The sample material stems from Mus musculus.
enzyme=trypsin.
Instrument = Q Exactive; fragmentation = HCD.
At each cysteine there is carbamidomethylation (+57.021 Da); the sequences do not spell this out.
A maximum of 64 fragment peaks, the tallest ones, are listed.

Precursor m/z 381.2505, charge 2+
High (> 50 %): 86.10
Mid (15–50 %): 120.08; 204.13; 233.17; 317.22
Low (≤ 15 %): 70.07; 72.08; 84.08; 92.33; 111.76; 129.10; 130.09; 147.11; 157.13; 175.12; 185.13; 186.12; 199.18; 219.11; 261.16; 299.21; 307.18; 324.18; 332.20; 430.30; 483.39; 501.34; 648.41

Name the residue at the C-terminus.
Lysine, written K.

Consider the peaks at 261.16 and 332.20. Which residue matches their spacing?
The peaks are 71.04 apart, matching alanine (A) with residue mass 71.04.

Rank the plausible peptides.
LFAIIGK - almost certain, 98%

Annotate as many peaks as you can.
immonium K-NH3	84.08
immonium L/I	86.10
immonium F	120.08
y1-H2O	129.10
y1-NH3	130.09
y1	147.11
int AI-CO	157.13
int AI	185.13
y2-H2O	186.12
y2	204.13
int FA	219.11
a2	233.17
b2	261.16
y3	317.22
b3	332.20
y4	430.30
y5	501.34
y6	648.41

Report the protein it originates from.
Nesprin-2 (Syne2, Q6ZWQ0), residues 2829 to 2835; the same sequence is also encoded elsewhere (other genes: 1).

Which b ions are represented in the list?
b2 and b3.

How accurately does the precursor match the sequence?
Calculated m/z 381.2496 implies an error of +2.3 ppm.